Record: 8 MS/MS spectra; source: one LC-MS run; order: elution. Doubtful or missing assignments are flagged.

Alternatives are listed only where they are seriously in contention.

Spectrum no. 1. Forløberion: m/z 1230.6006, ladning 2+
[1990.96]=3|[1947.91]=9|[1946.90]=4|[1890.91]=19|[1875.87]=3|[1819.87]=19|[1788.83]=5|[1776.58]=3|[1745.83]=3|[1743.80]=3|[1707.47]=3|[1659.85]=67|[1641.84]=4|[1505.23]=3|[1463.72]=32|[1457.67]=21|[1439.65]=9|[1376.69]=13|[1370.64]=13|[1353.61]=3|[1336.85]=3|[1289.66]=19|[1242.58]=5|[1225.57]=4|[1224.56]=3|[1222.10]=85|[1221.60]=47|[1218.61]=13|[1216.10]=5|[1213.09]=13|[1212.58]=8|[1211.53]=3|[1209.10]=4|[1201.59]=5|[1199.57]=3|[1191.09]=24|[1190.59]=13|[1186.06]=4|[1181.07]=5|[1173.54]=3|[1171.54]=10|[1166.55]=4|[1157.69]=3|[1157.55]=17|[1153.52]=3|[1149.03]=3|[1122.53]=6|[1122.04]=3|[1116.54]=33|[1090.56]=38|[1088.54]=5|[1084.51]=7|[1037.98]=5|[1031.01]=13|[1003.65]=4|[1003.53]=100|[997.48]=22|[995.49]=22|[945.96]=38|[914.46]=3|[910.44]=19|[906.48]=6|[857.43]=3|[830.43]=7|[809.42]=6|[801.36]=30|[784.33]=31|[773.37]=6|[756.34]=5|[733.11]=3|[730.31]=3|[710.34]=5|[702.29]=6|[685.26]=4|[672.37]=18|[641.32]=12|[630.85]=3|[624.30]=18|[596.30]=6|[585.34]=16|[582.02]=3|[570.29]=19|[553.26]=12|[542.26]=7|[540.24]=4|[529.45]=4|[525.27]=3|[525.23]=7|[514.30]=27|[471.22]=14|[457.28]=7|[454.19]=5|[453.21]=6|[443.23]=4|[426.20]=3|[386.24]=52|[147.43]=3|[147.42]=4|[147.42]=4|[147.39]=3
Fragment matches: 386.24 is y4; 457.28 is y5 +A; 514.30 is y6 +G; 585.34 is y7 +A; 672.37 is y8 +S; 809.42 is y9 +H; 906.48 is y10 +P; 1003.53 is y11 +P; 1090.56 is y12 +S; 1218.61 is y13 +Q; 1289.66 is y14 +A; 1376.69 is y15 +S; 1463.72 is y16 +S; 1659.85 is y18 +PV; 830.43 is y18 2+; 1819.87 is y19 +C[Carbamidomethyl]; 910.44 is y19 2+; 1890.91 is y20 +A; 945.96 is y20 2+; 995.49 is y21 2+ +V; 1031.01 is y22 2+ +A; 1116.54 is y24 2+ +GN; 1181.07 is y25 2+ +E; 471.22 is b5; 570.29 is b6 +V; 641.32 is b7 +A; 801.36 is b8 +C[Carbamidomethyl]; 997.48 is b10 +PV; 1084.51 is b11 +S; 1171.54 is b12 +S; 1242.58 is b13 +A; 1370.64 is b14 +Q; 1457.67 is b15 +S; 1788.83 is b18 +PPH; 1875.87 is b19 +S; 1946.90 is b20 +A; 1037.98 is b22 2+ +GA; 1122.04 is b24 2+ +PA; 1157.55 is b25 2+ +A; 1201.59 is y13-NH3; 1641.84 is y18-H2O; 453.21 is b5-H2O; 454.19 is b5-NH3; 553.26 is b6-NH3; 624.30 is b7-NH3; 784.33 is b8-NH3; 1153.52 is b12-H2O; 1224.56 is b13-H2O; 1353.61 is b14-NH3; 1439.65 is b15-H2O; 1149.03 is b25-NH3 2+; 443.23 is a5; 1221.60 is precursor-H2O 2+; 1222.10 is precursor-NH3 2+; 1225.57 is b13-H2O isotope; 1947.91 is b20 isotope
Assignment: VEGNAVAC[Carbamidomethyl]PVSSAQSPPHSAGAPAAK (almost certain)

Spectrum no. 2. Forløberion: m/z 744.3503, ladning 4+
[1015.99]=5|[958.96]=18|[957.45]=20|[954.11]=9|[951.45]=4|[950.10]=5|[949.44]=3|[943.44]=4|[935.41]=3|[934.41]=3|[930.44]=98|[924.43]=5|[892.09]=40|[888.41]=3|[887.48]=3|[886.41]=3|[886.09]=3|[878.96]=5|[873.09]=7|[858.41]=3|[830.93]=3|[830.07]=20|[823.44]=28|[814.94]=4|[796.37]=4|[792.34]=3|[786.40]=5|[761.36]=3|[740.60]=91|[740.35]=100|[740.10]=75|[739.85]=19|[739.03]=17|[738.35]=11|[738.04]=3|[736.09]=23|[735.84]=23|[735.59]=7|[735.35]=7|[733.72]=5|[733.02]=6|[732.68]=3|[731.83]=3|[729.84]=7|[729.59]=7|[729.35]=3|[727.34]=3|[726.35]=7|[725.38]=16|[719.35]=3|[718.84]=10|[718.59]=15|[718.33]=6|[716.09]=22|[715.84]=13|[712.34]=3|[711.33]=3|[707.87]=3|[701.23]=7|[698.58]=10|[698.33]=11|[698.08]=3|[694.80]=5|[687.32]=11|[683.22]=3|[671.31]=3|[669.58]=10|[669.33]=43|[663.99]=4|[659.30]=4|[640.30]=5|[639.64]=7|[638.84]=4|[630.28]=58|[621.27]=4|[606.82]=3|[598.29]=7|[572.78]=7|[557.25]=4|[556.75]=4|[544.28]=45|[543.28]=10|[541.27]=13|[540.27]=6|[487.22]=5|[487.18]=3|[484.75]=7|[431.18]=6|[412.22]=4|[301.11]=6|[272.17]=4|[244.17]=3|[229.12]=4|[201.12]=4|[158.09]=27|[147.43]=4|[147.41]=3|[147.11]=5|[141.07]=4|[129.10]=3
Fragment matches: 147.11 is y1 +K; 638.84 is y11 2+; 878.96 is y15 2+; 786.40 is y19 3+; 830.07 is y20 3+ +M; 873.09 is y21 3+ +E; 892.09 is y22 3+ +G; 930.44 is y23 3+ +D; 698.08 is y23 4+; 954.11 is y24 3+ +A; 715.84 is y24 4+; 301.11 is b3 +NAD; 487.18 is b5 +GE; 943.44 is b24 3+; 129.10 is y1-H2O; 669.33 is y6-NH3; 158.09 is a2; 739.85 is precursor-H2O 4+; 740.10 is precursor-NH3 4+; 716.09 is y24 4+ isotope; 740.35 is precursor-NH3 4+ isotope; 740.60 is precursor-NH3 4+ 2nd isotope
Assignment: NADGEMC[Carbamidomethyl]FRHELTHPSHRLPQQGEK (highly likely)

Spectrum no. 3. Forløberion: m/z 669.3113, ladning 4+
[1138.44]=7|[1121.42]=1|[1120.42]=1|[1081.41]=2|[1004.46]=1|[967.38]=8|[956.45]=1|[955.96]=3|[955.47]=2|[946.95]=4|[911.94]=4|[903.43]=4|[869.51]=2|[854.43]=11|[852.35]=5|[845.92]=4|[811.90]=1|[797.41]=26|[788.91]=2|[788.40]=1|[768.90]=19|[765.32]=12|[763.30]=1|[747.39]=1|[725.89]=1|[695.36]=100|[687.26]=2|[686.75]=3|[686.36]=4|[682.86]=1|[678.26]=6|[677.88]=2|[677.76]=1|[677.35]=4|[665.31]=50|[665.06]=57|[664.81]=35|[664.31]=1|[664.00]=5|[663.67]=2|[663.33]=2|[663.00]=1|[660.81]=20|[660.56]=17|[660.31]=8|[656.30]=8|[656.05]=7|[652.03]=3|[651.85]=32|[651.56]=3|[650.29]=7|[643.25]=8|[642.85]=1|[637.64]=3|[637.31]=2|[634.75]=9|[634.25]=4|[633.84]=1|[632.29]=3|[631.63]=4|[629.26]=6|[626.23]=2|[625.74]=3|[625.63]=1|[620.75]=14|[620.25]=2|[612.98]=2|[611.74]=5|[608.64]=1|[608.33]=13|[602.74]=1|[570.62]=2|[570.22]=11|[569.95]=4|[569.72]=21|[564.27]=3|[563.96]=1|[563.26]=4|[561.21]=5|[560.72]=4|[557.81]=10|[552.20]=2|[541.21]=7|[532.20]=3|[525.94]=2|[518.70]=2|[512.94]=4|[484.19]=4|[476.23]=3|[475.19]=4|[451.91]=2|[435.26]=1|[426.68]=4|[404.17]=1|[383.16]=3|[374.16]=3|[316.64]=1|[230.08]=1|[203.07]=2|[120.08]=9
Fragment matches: 869.51 is y8; 435.26 is y8 2+; 557.81 is y11 2+ +GST; 608.33 is y12 2+ +T; 651.85 is y13 2+ +S; 695.36 is y14 2+ +S; 768.90 is y15 2+ +F; 512.94 is y15 3+; 797.41 is y16 2+ +G; 854.43 is y17 2+ +N; 569.95 is y17 3+; 911.94 is y18 2+ +D; 955.47 is y19 2+ +S; 637.31 is y19 3+; 563.26 is b5; 650.29 is b6 +S; 765.32 is b7 +D; 383.16 is b7 2+; 852.35 is b8 +S; 426.68 is b8 2+; 967.38 is b9 +D; 484.19 is b9 2+; 1081.41 is b10 +N; 541.21 is b10 2+; 1138.44 is b11 +G; 569.72 is b11 2+; 643.25 is b12 2+ +F; 686.36 is y14-H2O 2+; 788.40 is y16-H2O 2+; 845.92 is y17-NH3 2+; 903.43 is y18-NH3 2+; 946.95 is y19-NH3 2+; 1004.46 is y20-NH3 2+; 316.64 is b6-H2O 2+; 374.16 is b7-H2O 2+; 475.19 is b9-H2O 2+; 532.20 is b10-H2O 2+; 1120.42 is b11-H2O; 560.72 is b11-H2O 2+; 561.21 is b11-NH3 2+; 634.25 is b12-H2O 2+; 634.75 is b12-NH3 2+; 677.76 is b13-H2O 2+; 678.26 is b13-NH3 2+; 664.81 is precursor-H2O 4+; 665.06 is precursor-NH3 4+; 203.07 is internal DS; 230.08 is internal DN; 120.08 is imm F; 637.64 is y19 3+ isotope; 665.31 is precursor-NH3 4+ isotope; 788.91 is y16-H2O 2+ isotope; 955.96 is y19 2+ isotope; 1121.42 is b11-H2O isotope
Assignment: RFGDSSDSDNGFSSTGSTPAKPTVEK (almost certain)

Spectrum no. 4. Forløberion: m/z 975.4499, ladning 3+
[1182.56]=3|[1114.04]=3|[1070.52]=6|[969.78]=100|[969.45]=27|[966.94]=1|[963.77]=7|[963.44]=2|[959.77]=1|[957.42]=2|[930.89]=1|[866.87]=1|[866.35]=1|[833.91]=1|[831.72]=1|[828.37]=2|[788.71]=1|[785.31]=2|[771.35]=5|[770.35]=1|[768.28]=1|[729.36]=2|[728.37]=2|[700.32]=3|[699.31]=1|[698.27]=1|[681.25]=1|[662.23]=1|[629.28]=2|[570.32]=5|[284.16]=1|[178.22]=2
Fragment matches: 570.32 is y10 2+; 728.37 is y13 2+ +NSD; 1070.52 is y20 2+; 1114.04 is y21 2+ +S; 1182.56 is y22 2+ +H; 698.27 is b6; 785.31 is b7 +S; 681.25 is b6-NH3; 768.28 is b7-NH3; 969.45 is precursor-H2O 3+; 969.78 is precursor-NH3 3+
Assignment: QSSEEHSPNGLTSDNSDGQGERPLNLR (about even)

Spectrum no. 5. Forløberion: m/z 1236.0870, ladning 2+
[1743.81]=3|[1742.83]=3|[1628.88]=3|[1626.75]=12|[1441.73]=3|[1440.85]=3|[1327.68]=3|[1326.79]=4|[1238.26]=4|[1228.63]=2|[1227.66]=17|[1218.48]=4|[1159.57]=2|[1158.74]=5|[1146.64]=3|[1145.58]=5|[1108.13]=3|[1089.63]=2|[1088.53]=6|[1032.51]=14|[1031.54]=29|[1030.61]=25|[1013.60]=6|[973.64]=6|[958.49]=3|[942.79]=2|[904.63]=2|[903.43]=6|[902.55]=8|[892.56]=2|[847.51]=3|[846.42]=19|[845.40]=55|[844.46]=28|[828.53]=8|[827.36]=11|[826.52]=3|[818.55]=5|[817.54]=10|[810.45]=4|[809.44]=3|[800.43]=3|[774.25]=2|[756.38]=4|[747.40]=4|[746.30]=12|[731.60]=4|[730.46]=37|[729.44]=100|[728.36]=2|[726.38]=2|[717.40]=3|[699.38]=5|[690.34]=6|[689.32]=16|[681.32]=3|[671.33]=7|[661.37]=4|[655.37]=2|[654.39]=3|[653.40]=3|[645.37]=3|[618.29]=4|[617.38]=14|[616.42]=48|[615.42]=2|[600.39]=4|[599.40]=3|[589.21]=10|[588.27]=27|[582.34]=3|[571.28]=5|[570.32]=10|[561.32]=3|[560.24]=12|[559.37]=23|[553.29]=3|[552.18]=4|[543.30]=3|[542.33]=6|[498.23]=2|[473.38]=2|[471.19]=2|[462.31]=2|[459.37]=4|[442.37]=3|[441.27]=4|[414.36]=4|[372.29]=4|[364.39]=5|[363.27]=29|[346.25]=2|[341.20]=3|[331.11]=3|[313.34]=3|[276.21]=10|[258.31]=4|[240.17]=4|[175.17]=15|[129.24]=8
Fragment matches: 729.44 is y7; 844.46 is y8 +D; 1626.75 is y17; 588.27 is b6; 689.32 is b7 +T; 845.40 is b9 +GV
Assignment: KEGGSETGVGEGGPAQGEDLGPVSTR (about even)

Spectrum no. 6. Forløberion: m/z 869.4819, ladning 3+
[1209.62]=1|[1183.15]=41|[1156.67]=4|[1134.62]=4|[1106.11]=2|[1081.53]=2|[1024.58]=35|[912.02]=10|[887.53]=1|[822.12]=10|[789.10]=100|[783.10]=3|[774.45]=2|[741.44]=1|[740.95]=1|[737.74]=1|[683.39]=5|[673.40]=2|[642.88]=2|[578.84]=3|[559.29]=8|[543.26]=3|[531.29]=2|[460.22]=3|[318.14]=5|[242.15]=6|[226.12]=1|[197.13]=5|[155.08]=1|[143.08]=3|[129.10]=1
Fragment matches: 673.40 is y6; 774.45 is y7 +T; 887.53 is y8 +L; 1156.67 is y11 +PTA; 578.84 is y11 2+; 642.88 is y12 2+ +K; 740.95 is y14 2+ +PV; 912.02 is y18 2+; 1024.58 is y20 2+ +PQ; 1106.11 is y21 2+ +Y; 1134.62 is y22 2+ +G; 1183.15 is y23 2+ +P; 789.10 is y23 3+; 822.12 is y24 3+ +V; 143.08 is b2 +AA; 242.15 is b3 +V; 559.29 is b6 +PGY; 531.29 is a6; 155.08 is internal PG; 197.13 is internal VP; 226.12 is internal PQ; 318.14 is internal PGY; 543.26 is internal PGYPQ
Assignment: AAVPGYPQPSGTPVKPTALTGTLQVR (highly likely)

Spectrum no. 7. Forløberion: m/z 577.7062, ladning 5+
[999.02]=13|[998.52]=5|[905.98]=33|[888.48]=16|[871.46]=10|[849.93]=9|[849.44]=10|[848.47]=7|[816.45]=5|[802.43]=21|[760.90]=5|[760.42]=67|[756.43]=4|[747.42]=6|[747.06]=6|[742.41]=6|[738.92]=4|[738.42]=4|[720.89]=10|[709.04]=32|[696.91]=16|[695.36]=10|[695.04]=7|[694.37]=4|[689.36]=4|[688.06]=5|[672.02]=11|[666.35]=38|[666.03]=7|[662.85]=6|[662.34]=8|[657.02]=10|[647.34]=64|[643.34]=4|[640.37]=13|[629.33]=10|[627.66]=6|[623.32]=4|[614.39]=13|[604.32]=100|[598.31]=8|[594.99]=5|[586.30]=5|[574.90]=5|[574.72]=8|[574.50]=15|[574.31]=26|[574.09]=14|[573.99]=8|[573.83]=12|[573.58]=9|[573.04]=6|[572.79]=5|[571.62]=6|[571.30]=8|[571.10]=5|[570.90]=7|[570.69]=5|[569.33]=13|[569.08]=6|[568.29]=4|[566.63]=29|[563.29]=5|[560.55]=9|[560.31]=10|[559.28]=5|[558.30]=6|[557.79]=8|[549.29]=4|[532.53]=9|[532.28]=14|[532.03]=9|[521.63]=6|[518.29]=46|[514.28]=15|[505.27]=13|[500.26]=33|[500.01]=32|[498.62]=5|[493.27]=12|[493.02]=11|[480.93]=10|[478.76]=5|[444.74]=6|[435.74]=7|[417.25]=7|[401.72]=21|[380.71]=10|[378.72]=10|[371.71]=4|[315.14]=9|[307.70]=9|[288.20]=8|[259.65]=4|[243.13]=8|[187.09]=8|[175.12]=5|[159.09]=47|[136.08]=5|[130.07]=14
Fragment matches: 175.12 is y1 +R; 288.20 is y2 +L; 417.25 is y3 +E; 518.29 is y4 +T; 259.65 is y4 2+; 647.34 is y5 +E; 760.42 is y6 +L; 380.71 is y6 2+; 888.48 is y7 +Q; 444.74 is y7 2+; 695.04 is y18 3+; 802.43 is b8; 401.72 is b8 2+; 478.76 is b10 2+ +PG; 514.28 is b11 2+ +A; 557.79 is b12 2+ +S; 586.30 is b13 2+ +G; 720.89 is b15 2+ +LR; 480.93 is b15 3+; 849.44 is b17 2+ +PC[Carbamidomethyl]; 566.63 is b17 3+; 905.98 is b18 2+ +L; 604.32 is b18 3+; 999.02 is b19 2+ +W; 666.35 is b19 3+; 709.04 is b20 3+ +Q; 742.41 is y6-H2O; 371.71 is y6-H2O 2+; 435.74 is y7-H2O 2+; 505.27 is b11-H2O 2+; 574.31 is precursor-NH3 5+; 243.13 is internal LE; 315.14 is internal WQ; 159.09 is imm W; 574.50 is precursor-NH3 5+ isotope; 695.36 is y18 3+ isotope
Assignment: GHRPVSPAPGASGLRPC[Carbamidomethyl]LWQLETELR (almost certain)

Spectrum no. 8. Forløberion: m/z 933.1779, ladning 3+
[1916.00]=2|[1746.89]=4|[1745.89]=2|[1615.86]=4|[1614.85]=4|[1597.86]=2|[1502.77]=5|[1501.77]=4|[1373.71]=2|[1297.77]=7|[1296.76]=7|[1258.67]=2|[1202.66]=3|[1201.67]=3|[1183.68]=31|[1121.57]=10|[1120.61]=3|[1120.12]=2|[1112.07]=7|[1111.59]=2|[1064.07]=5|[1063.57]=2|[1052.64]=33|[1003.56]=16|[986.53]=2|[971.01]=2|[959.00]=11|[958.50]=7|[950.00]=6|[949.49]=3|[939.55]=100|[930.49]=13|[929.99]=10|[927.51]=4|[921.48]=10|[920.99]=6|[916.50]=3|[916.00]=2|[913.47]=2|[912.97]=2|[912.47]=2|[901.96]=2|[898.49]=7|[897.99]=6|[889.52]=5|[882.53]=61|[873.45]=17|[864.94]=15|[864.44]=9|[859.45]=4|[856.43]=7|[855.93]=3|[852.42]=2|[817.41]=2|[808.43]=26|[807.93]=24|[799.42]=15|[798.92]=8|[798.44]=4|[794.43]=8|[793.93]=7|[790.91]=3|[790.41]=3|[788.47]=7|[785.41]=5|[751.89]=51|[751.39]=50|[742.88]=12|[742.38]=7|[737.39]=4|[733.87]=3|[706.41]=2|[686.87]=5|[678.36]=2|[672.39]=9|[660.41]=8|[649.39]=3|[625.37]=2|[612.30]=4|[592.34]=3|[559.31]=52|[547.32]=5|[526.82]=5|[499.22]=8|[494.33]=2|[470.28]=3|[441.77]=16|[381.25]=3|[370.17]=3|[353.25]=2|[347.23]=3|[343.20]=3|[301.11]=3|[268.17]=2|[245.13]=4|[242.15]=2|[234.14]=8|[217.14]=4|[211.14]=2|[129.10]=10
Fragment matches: 234.14 is y2 +SK; 347.23 is y3 +I; 559.31 is y5 +PD; 672.39 is y6 +L; 882.53 is y8 +PL; 441.77 is y8 2+; 939.55 is y9 +G; 470.28 is y9 2+; 1052.64 is y10 +I; 526.82 is y10 2+; 1183.68 is y11 +M; 592.34 is y11 2+; 1296.76 is y12 +I; 897.99 is y17 2+; 547.32 is b5; 660.41 is b6 +L; 788.47 is b7 +Q; 889.52 is b8 +T; 1003.56 is b9 +N; 1201.67 is b11 +PT; 1258.67 is b12 +G; 686.87 is b13 2+ +N; 1501.77 is b14 +E; 751.39 is b14 2+; 1614.85 is b15 +I; 807.93 is b15 2+; 1745.89 is b16 +M; 873.45 is b16 2+; 929.99 is b17 2+ +I; 1916.00 is b18 +G; 958.50 is b18 2+; 1063.57 is b20 2+ +PL; 1120.12 is b21 2+ +L; 129.10 is y1-H2O; 986.53 is b9-NH3; 678.36 is b13-NH3 2+; 742.38 is b14-H2O 2+; 742.88 is b14-NH3 2+; 799.42 is b15-NH3 2+; 864.44 is b16-H2O 2+; 864.94 is b16-NH3 2+; 920.99 is b17-H2O 2+; 921.48 is b17-NH3 2+; 949.49 is b18-H2O 2+; 950.00 is b18-NH3 2+; 1111.59 is b21-NH3 2+; 211.14 is internal PL; 217.14 is internal IM-CO; 242.15 is internal LQ; 245.13 is internal IM; 268.17 is internal IGP; 301.11 is internal GNE; 343.20 is internal LQT; 370.17 is internal NPTG; 381.25 is internal IGPL; 499.22 is internal PTGNE; 612.30 is internal PTGNEI; 649.39 is internal PLLPDI; 751.89 is b14 2+ isotope; 808.43 is b15 2+ isotope; 898.49 is y17 2+ isotope; 930.49 is b17 2+ isotope; 959.00 is b18 2+ isotope; 1064.07 is b20 2+ isotope; 1120.61 is b21 2+ isotope; 1202.66 is b11 isotope; 1297.77 is y12 isotope; 1502.77 is b14 isotope; 1615.86 is b15 isotope; 1746.89 is b16 isotope
Assignment: KLGTFLQTNPTGNEIMIGPLLPDISK (almost certain)

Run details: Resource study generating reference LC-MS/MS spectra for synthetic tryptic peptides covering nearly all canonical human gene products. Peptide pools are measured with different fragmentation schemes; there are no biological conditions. Tandem mass spectra were obtained by HCD. Sample: chemically synthesised peptides.